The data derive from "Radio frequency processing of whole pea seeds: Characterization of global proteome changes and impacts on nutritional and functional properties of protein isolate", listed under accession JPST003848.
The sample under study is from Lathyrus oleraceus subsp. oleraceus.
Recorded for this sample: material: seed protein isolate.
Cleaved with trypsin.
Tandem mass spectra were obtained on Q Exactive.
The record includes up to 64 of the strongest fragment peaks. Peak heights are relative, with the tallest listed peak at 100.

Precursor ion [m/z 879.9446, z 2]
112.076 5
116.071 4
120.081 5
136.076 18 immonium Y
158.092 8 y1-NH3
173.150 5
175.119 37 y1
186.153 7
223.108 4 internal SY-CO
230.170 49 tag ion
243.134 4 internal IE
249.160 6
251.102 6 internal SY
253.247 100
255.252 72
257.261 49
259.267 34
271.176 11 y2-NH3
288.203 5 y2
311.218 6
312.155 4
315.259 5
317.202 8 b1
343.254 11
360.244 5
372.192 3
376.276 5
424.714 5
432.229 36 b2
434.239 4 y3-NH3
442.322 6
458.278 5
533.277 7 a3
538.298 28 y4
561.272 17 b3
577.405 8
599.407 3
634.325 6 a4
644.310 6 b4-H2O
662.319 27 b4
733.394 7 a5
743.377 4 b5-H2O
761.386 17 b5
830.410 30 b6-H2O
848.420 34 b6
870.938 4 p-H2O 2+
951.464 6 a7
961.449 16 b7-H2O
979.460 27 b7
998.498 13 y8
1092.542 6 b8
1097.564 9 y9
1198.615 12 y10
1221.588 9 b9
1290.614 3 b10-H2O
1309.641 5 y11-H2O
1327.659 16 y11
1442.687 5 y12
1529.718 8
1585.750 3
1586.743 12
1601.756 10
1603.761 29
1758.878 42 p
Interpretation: (tmt)-SDETVSMIESYLR
Conf.: very high
Other contenders: nothing close
Modified residues: a TMT 6/10/11-plex tag on the N-terminus
Molecular formula: C72[13C]4H124N17[15N]O27S
Theoretical neutral mass: 1757.8709 Da
Backbone bonds with an ion: 11 of 12
Stretches of unproven order: S10-Y11